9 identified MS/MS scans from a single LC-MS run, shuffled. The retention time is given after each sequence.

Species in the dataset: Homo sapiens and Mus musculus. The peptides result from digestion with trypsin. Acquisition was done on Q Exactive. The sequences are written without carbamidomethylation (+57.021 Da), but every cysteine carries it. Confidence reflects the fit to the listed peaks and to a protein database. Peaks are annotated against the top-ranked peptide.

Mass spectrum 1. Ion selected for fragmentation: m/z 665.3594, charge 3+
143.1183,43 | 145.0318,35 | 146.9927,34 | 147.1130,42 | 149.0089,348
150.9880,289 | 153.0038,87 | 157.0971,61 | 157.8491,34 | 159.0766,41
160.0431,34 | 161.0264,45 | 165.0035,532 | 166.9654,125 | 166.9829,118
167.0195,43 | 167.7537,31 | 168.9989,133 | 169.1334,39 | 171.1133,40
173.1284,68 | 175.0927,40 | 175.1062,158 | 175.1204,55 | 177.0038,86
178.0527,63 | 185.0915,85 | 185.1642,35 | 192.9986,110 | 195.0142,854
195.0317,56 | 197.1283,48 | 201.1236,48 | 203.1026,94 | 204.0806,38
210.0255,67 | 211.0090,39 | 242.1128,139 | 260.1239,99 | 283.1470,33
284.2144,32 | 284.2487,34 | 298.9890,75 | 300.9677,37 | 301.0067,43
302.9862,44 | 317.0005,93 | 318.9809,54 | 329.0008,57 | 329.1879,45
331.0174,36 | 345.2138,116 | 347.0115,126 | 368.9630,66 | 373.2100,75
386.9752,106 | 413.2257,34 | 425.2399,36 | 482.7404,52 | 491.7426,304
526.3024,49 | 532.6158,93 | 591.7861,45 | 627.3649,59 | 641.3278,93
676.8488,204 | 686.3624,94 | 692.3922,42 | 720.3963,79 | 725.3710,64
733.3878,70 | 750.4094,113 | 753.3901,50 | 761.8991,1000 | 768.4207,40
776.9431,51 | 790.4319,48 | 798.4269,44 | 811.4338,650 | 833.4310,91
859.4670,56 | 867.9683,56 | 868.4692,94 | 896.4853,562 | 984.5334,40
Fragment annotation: 175.1204 is y_1 +R, 641.3278 is y_10 2+, 676.8488 is y_11 2+ +A, 733.3878 is y_12 2+ +L, 761.8991 is y_13 2+ +G, 811.4338 is y_14 2+ +V, 867.9683 is y_15 2+ +L, 896.4853 is y_16 2+ +G, 203.1026 is b_2 +TT, 260.1239 is b_3 +G, 373.2100 is b_4 +L, 692.3922 is y_5-H2O, 790.4319 is y_6-NH3, 753.3901 is y_13-NH3 2+, 859.4670 is y_15-NH3 2+, 185.0915 is b_2-H2O, 242.1128 is b_3-H2O, 175.1062 is a_2, 345.2138 is a_4, 868.4692 is y_15 2+ isotope
Likeliest peptide: TTGLVGLAVCNTPHERLR, probability 0.99
RT: 89.2 min

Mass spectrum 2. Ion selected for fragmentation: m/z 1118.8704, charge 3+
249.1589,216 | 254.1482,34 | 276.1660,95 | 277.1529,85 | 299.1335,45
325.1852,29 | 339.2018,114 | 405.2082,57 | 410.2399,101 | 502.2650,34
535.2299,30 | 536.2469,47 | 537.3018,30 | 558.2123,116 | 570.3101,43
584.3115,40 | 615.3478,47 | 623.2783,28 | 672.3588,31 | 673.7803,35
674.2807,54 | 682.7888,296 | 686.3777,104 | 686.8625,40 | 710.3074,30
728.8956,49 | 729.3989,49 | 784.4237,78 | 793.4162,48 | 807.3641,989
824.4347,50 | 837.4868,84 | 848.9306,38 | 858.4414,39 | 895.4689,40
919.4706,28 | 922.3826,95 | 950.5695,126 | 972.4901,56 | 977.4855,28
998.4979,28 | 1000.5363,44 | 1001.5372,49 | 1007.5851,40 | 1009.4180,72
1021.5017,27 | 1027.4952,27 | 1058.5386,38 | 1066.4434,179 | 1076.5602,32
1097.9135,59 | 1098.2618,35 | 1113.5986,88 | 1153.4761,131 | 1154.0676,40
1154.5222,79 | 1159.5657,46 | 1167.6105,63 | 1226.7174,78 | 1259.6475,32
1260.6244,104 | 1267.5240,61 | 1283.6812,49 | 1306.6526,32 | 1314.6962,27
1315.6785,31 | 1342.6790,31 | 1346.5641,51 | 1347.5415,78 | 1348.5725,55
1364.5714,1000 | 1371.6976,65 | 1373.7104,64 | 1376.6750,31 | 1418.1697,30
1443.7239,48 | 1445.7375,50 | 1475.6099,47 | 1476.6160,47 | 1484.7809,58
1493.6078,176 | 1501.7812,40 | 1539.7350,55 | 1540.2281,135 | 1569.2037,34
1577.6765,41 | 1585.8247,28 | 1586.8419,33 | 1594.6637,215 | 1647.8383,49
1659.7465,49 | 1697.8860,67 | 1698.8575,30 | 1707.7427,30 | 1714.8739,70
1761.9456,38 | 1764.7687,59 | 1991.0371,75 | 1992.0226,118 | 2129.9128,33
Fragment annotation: 276.1660 is y_2 +TR, 405.2082 is y_3 +E, 536.2469 is y_4 +M, 623.2783 is y_5 +S, 710.3074 is y_6 +S, 807.3641 is y_7 +P, 922.3826 is y_8 +D, 1009.4180 is y_9 +S, 1066.4434 is y_10 +G, 1153.4761 is y_11 +S, 1267.5240 is y_12 +N, 1364.5714 is y_13 +P, 682.7888 is y_13 2+, 1493.6078 is y_14 +E, 1594.6637 is y_15 +T, 1707.7427 is y_16 +L, 1764.7687 is y_17 +G, 1539.7350 is y_29 2+, 277.1529 is b_2 +YL, 502.2650 is b_4 +PQ, 615.3478 is b_5 +L, 686.3777 is b_6 +A, 1000.5363 is b_9 +KGE, 1226.7174 is b_11 +LL, 1647.8383 is b_15, 824.4347 is b_15 2+, 1991.0371 is b_18 +LTE, 1540.2281 is b_29 2+, 1346.5641 is y_13-H2O, 1347.5415 is y_13-NH3, 673.7803 is y_13-H2O 2+, 674.2807 is y_13-NH3 2+, 1475.6099 is y_14-H2O, 1418.1697 is y_27-H2O 2+, 249.1589 is a_2, 299.1335 is PNS internal, 339.2018 is LPQ internal, 410.2399 is PQLA internal, 558.2123 is PNSGSD internal, 1001.5372 is b_9 isotope, 1476.6160 is y_14-H2O isotope
Likeliest peptide: YLPQLAKGELLGCFGLTEPNSGSDPSSMETR, probability 0.99
RT: 132.7 min

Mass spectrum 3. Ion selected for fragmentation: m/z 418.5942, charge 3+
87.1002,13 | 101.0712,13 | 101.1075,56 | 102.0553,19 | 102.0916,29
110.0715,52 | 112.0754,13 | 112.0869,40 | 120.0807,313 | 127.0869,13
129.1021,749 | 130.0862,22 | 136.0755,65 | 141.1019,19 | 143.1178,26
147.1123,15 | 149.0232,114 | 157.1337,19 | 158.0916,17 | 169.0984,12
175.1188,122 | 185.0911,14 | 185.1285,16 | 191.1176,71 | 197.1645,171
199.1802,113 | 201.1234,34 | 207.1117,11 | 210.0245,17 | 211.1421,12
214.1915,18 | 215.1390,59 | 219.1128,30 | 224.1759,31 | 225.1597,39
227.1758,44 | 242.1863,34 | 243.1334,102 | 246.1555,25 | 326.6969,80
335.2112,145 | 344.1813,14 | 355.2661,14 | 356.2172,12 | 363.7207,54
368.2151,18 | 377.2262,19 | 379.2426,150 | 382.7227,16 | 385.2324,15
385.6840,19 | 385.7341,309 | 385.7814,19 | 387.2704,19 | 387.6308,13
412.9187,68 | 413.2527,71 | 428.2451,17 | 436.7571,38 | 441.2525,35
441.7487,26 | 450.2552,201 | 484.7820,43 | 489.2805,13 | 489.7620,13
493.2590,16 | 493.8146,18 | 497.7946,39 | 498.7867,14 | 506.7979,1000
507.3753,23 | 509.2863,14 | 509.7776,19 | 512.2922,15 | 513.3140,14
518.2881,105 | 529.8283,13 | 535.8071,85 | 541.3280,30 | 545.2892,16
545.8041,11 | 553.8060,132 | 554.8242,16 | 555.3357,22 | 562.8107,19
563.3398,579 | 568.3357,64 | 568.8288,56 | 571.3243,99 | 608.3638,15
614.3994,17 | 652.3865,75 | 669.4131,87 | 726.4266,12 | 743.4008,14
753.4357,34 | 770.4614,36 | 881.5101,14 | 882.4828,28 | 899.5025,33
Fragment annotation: 175.1188 is y_1 +R, 246.1555 is y_2 +A, 669.4131 is y_6, 335.2112 is y_6 2+, 770.4614 is y_7 +T, 385.7341 is y_7 2+, 899.5025 is y_8 +E, 450.2552 is y_8 2+, 506.7979 is y_9 2+ +I, 563.3398 is y_10 2+ +I, 242.1863 is b_2 +KI, 355.2661 is b_3 +I, 158.0916 is y_1-NH3, 385.2324 is y_3-NH3, 555.3357 is y_5-NH3, 652.3865 is y_6-NH3, 326.6969 is y_6-NH3 2+, 753.4357 is y_7-NH3, 882.4828 is y_8-NH3, 441.2525 is y_8-H2O 2+, 497.7946 is y_9-H2O 2+, 554.8242 is y_10-NH3 2+, 224.1759 is b_2-H2O, 225.1597 is b_2-NH3, 568.3357 is b_5-NH3, 101.1075 is a_1, 214.1915 is a_2, 412.9187 is precursor-NH3 3+, 199.1802 is II-CO internal, 215.1390 is IE-CO internal, 227.1758 is II internal, 243.1334 is IE internal, 344.1813 is IET internal, 356.2172 is IIE internal, 102.0553 is imm(E), 112.0869 is imm(R-NH3), 413.2527 is precursor-NH3 3+ isotope
Likeliest peptide: KIIETPGIRAR, probability 0.99
RT: 52.6 min

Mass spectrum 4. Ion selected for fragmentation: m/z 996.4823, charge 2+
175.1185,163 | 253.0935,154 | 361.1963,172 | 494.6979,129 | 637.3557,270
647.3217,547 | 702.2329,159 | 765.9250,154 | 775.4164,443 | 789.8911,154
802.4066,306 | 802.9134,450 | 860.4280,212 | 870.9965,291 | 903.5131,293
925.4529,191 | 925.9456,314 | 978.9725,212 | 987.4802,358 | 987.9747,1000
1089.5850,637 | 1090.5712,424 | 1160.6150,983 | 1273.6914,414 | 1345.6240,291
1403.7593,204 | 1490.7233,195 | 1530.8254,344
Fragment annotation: 175.1185 is y_1 +R, 361.1963 is y_2 +W, 647.3217 is y_5 +SAQ, 775.4164 is y_6 +K, 903.5131 is y_7 +K, 1089.5850 is y_9 +GE, 1160.6150 is y_10 +A, 1273.6914 is y_11 +I, 637.3557 is y_11 2+, 802.4066 is y_14 2+ +NSE, 925.4529 is y_16 2+ +MD, 1345.6240 is b_13, 702.2329 is b_7-NH3, 987.4802 is precursor-H2O 2+, 987.9747 is precursor-NH3 2+, 802.9134 is y_14 2+ isotope
Likeliest peptide: AAMDNSEIAGEKKSAQWR, probability 0.99
RT: 62.1 min

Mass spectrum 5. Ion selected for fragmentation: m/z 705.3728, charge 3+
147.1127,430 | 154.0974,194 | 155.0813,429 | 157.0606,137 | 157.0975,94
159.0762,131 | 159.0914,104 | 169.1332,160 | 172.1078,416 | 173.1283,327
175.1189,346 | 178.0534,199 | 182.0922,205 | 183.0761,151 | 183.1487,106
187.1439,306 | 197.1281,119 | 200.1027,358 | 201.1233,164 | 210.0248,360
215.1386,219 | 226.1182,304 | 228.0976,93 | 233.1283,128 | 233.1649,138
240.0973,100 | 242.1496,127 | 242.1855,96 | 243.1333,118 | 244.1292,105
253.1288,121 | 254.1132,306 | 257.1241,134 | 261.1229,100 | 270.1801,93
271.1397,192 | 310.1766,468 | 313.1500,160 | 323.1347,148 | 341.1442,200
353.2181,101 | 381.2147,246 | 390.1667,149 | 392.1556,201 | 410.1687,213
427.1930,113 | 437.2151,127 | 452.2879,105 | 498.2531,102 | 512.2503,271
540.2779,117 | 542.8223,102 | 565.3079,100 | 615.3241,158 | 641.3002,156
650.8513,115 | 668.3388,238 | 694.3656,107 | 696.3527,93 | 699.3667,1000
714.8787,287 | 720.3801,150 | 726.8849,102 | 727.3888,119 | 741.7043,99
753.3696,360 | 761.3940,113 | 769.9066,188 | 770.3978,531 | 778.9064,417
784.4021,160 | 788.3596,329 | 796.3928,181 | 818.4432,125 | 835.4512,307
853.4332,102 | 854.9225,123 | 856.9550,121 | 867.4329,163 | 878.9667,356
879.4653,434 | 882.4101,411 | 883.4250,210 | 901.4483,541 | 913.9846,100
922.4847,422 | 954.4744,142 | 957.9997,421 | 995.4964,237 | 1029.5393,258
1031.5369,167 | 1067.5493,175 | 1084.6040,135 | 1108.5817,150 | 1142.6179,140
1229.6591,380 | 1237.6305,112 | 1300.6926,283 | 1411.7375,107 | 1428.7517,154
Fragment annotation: 147.1127 is y_1 +K, 310.1766 is y_2 +Y, 381.2147 is y_3 +A, 512.2503 is y_4 +M, 641.3002 is y_5 +E, 788.3596 is y_6 +F, 901.4483 is y_7 +L, 1029.5393 is y_8 +K, 1142.6179 is y_9 +L, 1229.6591 is y_10 +S, 1300.6926 is y_11 +A, 650.8513 is y_11 2+, 1428.7517 is y_12 +Q, 714.8787 is y_12 2+, 778.9064 is y_13 2+ +Q, 835.4512 is y_14 2+ +L, 878.9667 is y_15 2+ +S, 922.4847 is y_16 2+ +S, 615.3241 is y_16 3+, 957.9997 is y_17 2+ +A, 200.1027 is b_2 +QA, 271.1397 is b_3 +A, 1411.7375 is y_12-NH3, 769.9066 is y_13-H2O 2+, 770.3978 is y_13-NH3 2+, 182.0922 is b_2-H2O, 183.0761 is b_2-NH3, 253.1288 is b_3-H2O, 254.1132 is b_3-NH3, 341.1442 is b_4-NH3, 427.1930 is b_5-H2O, 540.2779 is b_6-H2O, 668.3388 is b_7-H2O, 796.3928 is b_8-H2O, 1067.5493 is b_11-H2O, 172.1078 is a_2, 699.3667 is precursor-H2O 3+, 159.0762 is AS internal, 173.1283 is SL-CO internal, 201.1233 is SL internal, 242.1496 is LQ internal, 242.1855 is LK internal, 257.1241 is QQ internal, 879.4653 is y_15 2+ isotope
Likeliest peptide: QAASSLQQASLKLFEMAYK, probability 0.99
RT: 133.4 min

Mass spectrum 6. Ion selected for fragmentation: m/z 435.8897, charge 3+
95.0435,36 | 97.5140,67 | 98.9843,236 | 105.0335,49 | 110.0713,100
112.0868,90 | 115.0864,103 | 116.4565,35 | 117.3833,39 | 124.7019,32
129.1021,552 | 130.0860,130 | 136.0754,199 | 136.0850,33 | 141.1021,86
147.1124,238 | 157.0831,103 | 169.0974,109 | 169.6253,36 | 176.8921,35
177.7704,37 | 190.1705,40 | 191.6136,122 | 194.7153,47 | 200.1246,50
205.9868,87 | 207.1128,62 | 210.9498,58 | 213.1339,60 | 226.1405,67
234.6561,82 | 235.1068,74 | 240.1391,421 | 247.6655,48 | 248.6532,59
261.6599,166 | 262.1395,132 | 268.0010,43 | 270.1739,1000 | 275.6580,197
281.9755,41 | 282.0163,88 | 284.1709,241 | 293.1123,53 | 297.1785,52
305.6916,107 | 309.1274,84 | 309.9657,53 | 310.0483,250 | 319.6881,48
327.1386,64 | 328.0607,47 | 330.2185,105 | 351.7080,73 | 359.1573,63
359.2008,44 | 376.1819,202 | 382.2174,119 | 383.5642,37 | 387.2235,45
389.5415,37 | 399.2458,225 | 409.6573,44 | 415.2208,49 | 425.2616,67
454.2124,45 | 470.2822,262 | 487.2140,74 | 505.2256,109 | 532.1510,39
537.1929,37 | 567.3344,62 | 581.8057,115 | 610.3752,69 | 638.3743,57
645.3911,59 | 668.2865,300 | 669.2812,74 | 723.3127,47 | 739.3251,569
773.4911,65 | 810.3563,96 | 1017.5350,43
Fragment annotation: 147.1124 is y_1 +K, 262.1395 is y_2 +D, 376.1819 is y_3 +N, 505.2256 is y_4 +E, 668.2865 is y_5 +Y, 739.3251 is y_6 +A, 810.3563 is y_7 +A, 454.2124 is y_8 2+ +P, 399.2458 is b_3 +RKN, 200.1246 is b_3 2+, 248.6532 is b_4 2+ +P, 567.3344 is b_5 +A, 284.1709 is b_5 2+, 638.3743 is b_6 +A, 319.6881 is b_6 2+, 129.1021 is y_1-H2O, 130.0860 is y_1-NH3, 359.1573 is y_3-NH3, 487.2140 is y_4-H2O, 382.2174 is b_3-NH3, 191.6136 is b_3-NH3 2+, 240.1391 is b_4-NH3 2+, 275.6580 is b_5-NH3 2+, 610.3752 is a_6, 112.0868 is imm(R-NH3), 136.0754 is imm(Y)
Likeliest peptide: RKNPAAYENDK, probability 0.99
RT: 23.1 min

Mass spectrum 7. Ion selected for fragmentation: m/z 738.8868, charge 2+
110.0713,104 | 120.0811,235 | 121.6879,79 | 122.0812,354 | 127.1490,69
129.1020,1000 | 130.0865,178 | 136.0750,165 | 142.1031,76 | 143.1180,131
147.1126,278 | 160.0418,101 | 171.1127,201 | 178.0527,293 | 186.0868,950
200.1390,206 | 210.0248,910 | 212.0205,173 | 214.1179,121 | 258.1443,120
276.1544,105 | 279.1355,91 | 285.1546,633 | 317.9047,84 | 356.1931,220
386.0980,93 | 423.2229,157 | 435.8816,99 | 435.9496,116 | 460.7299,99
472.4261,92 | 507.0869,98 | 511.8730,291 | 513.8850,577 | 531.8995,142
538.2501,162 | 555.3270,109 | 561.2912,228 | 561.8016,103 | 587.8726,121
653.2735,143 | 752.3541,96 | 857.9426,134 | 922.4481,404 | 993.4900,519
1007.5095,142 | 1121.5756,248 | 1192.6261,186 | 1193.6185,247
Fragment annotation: 147.1126 is y_1 +K, 276.1544 is y_2 +E, 423.2229 is y_3 +F, 538.2501 is y_4 +D, 653.2735 is y_5 +D, 752.3541 is y_6 +V, 922.4481 is y_8 +GL, 993.4900 is y_9 +A, 1121.5756 is y_10 +K, 561.2912 is y_10 2+, 1192.6261 is y_11 +A, 186.0868 is b_2 +AN, 285.1546 is b_3 +V, 356.1931 is b_4 +A, 555.3270 is b_6 +KA, 129.1020 is y_1-H2O, 130.0865 is y_1-NH3, 258.1443 is y_2-H2O, 143.1180 is VA-CO internal, 171.1127 is VA internal, 200.1390 is AK internal, 214.1179 is NV internal, 120.0811 is imm(F)
Likeliest peptide: ANVAKAGLVDDFEK, probability 0.99
RT: 77.2 min

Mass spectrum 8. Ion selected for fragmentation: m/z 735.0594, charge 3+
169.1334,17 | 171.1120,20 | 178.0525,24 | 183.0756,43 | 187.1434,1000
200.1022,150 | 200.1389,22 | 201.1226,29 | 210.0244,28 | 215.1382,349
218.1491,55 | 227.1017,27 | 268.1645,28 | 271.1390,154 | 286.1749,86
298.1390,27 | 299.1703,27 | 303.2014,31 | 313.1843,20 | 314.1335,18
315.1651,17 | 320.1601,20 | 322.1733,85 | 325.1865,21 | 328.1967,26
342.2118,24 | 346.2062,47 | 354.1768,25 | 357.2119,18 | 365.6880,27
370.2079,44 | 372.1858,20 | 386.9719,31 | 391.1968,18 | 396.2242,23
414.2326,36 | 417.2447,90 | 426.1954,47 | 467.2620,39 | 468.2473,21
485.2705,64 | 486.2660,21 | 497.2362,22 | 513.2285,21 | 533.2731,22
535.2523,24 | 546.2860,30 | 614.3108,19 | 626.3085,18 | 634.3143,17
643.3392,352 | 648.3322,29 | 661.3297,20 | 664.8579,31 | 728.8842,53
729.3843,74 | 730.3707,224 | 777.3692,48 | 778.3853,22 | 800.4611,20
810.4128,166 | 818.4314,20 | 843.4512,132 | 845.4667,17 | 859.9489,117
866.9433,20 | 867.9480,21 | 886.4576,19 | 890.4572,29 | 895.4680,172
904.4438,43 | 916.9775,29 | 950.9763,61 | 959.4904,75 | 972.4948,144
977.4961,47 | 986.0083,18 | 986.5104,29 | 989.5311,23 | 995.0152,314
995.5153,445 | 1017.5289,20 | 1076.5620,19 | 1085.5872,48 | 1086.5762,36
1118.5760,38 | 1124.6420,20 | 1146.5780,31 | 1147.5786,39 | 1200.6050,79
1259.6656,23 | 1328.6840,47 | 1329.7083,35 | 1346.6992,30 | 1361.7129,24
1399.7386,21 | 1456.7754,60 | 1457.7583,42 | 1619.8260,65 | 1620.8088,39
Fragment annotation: 218.1491 is y_2 +AK, 346.2062 is y_3 +Q, 417.2447 is y_4 +A, 546.2860 is y_5 +E, 643.3392 is y_6 +P, 322.1733 is y_6 2+, 730.3707 is y_7 +S, 365.6880 is y_7 2+, 843.4512 is y_8 +L, 972.4948 is y_9 +E, 1085.5872 is y_10 +I, 1200.6050 is y_11 +D, 664.8579 is y_12 2+ +K, 1399.7386 is y_13 +A, 728.8842 is y_14 2+ +G, 1619.8260 is y_15 +Y, 810.4128 is y_15 2+, 859.9489 is y_16 2+ +V, 895.4680 is y_17 2+ +A, 959.4904 is y_18 2+ +Q, 995.0152 is y_19 2+ +A, 215.1382 is b_2 +TI, 286.1749 is b_3 +A, 414.2326 is b_4 +Q, 485.2705 is b_5 +A, 1118.5760 is b_11, 200.1389 is y_2-H2O, 201.1226 is y_2-NH3, 328.1967 is y_3-H2O, 626.3085 is y_6-NH3, 886.4576 is y_17-H2O 2+, 950.9763 is y_18-NH3 2+, 986.0083 is y_19-H2O 2+, 986.5104 is y_19-NH3 2+, 268.1645 is b_3-H2O, 396.2242 is b_4-H2O, 467.2620 is b_5-H2O, 468.2473 is b_5-NH3, 187.1434 is a_2, 729.3843 is precursor-NH3 3+, 171.1120 is AV internal, 200.1022 is AQ internal, 227.1017 is PE internal, 271.1390 is AQA internal, 298.1390 is PEA internal, 299.1703 is QAV internal, 313.1843 is IAQ internal, 314.1335 is SPE internal, 315.1651 is AKD internal, 320.1601 is VYG internal, 357.2119 is KDI internal, 370.2079 is AQAV internal, 372.1858 is GAKD internal, 391.1968 is AVYG internal, 426.1954 is PEAQ internal, 497.2362 is PEAQA internal, 995.5153 is y_19 2+ isotope
Likeliest peptide: TIAQAVYGAKDIELSPEAQAK, probability 0.99
RT: 102.5 min

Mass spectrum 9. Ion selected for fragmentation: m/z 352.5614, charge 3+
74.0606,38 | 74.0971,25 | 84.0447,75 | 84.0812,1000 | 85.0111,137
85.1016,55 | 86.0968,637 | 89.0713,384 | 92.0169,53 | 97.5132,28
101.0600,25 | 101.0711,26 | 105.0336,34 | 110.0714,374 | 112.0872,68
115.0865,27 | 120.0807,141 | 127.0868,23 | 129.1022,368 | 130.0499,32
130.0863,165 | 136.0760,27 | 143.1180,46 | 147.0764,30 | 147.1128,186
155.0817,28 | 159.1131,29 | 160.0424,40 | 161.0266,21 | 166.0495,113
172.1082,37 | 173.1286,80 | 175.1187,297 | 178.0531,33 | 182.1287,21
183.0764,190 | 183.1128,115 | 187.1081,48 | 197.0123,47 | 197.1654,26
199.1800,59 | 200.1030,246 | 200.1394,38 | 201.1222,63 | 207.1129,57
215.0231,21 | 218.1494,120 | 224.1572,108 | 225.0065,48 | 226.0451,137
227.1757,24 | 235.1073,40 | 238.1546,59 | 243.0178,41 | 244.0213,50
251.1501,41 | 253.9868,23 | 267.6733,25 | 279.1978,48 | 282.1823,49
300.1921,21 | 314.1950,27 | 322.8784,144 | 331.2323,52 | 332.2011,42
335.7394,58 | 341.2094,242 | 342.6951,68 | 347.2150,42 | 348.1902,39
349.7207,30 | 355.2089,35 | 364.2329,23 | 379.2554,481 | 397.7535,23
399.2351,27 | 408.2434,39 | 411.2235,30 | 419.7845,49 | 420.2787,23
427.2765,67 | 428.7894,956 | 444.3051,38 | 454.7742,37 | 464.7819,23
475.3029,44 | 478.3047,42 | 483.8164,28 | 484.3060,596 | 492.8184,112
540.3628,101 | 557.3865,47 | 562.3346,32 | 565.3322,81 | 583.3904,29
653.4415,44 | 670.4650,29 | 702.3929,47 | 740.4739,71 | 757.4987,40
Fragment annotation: 175.1187 is y_1 +R, 444.3051 is y_3 +IR, 557.3865 is y_4 +L, 279.1978 is y_4 2+, 670.4650 is y_5 +L, 335.7394 is y_5 2+, 757.4987 is y_6 +S, 379.2554 is y_6 2+, 428.7894 is y_7 2+ +V, 492.8184 is y_8 2+ +Q, 200.1030 is b_2 +AQ, 314.1950 is y_2-NH3, 427.2765 is y_3-NH3, 540.3628 is y_4-NH3, 653.4415 is y_5-NH3, 740.4739 is y_6-NH3, 419.7845 is y_7-H2O 2+, 420.2787 is y_7-NH3 2+, 483.8164 is y_8-H2O 2+, 484.3060 is y_8-NH3 2+, 183.0764 is b_2-NH3, 172.1082 is a_2, 159.1131 is VS-CO internal, 173.1286 is SL-CO internal, 183.1128 is SL-H2O internal, 187.1081 is VS internal, 199.1800 is LL-CO internal, 201.1222 is SL internal, 227.1757 is LL internal, 282.1823 is VSL-H2O internal, 300.1921 is VSL internal, 84.0447 is imm(Q-NH3), 86.0968 is imm(L/I), 101.0711 is imm(Q), 112.0872 is imm(R-NH3)
Likeliest peptide: AQVSLLIRR, probability 0.99
Likely interfering peptide: KLLHSFLAK [z=3] - 147.1128 is y_1, 218.1494 is y_2, 331.2323 is y_3, 478.3047 is y_4, 565.3322 is y_5, 702.3929 is y_6
RT: 68.9 min